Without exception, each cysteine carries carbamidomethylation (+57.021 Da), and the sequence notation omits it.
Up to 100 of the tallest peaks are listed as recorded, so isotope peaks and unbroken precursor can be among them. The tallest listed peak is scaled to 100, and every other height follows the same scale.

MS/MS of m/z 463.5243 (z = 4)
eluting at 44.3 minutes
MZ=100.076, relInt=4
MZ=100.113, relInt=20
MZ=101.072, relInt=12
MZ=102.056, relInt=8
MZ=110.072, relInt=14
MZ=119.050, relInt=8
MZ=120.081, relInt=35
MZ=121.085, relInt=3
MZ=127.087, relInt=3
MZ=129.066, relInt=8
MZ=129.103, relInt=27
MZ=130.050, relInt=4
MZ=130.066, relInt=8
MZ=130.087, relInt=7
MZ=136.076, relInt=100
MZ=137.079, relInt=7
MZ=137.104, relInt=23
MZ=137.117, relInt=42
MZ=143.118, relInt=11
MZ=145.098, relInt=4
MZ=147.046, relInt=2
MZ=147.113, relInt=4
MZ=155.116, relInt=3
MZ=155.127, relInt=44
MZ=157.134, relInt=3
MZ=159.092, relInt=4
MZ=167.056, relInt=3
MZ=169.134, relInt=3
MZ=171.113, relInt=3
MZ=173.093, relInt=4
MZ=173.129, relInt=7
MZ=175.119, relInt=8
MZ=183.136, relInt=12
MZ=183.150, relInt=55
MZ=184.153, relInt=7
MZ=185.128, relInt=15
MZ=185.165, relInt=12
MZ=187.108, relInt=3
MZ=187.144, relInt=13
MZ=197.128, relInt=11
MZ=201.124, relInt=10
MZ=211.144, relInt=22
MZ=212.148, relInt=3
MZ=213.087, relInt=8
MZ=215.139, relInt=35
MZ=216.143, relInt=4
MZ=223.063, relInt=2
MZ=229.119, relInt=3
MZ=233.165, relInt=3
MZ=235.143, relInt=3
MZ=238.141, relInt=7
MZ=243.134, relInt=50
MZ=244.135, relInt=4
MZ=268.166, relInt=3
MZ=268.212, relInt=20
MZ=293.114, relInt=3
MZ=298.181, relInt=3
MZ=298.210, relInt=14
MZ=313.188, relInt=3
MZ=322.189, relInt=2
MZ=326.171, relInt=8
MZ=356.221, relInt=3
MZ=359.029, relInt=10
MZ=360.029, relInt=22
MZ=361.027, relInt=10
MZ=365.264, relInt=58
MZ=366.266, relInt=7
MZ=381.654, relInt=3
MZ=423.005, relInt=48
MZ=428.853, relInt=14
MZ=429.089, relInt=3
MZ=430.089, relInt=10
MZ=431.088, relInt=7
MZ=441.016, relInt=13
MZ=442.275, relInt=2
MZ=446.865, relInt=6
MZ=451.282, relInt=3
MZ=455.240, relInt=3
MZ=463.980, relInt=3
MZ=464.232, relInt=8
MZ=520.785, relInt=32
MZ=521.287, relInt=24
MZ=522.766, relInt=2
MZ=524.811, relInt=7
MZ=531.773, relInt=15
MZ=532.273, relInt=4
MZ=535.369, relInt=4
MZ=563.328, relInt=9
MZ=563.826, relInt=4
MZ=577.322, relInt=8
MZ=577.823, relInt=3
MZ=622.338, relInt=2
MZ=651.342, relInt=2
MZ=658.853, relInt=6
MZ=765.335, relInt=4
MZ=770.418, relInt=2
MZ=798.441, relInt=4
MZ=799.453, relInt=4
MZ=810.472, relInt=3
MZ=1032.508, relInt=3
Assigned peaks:
155.127 → y1
268.212 → y2
365.264 → y3
183.136 → y3++
535.369 → y5
243.134 → b2
356.221 → b3
520.785 → b9++
577.322 → b10++
658.853 → b11++
137.117 → y1-H2O
810.472 → b7-H2O
215.139 → a2
268.166 → internal AVP
313.188 → internal IAQ
326.171 → internal PDI
101.072 → immonium Q
102.056 → immonium E
110.072 → immonium H
136.076 → immonium Y
137.079 → immonium Y isotope
216.143 → a2 isotope
244.135 → b2 isotope
366.266 → y3 isotope
521.287 → b9++ isotope
577.823 → b10++ isotope
Candidate peptides:
#1 IEIAQK(+8)HPDIYAVPIK(+8) (firm)
Elemental formula: C74[13C]12H139N17[15N]4O23
Monoisotopic mass: 1850.0637 Da
Error: +2.4 ppm
Intensity explained: 45%
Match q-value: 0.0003
Order not fixed by the main ion series: I1-E2, A4-D9, A12-V13

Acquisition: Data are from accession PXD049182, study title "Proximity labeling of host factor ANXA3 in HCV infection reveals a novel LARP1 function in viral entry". Experimental condition: organism: Homo sapiens; hepatitis C virus; strain: Huh7.5; material: cell lysate streptavidin pull-down; extract: biotinylated proteins, streptavidin enrichment, in-gel trypsin digest. For digestion, trypsin was used. The measurements used Q Exactive as the mass spectrometer and HCD for fragmentation.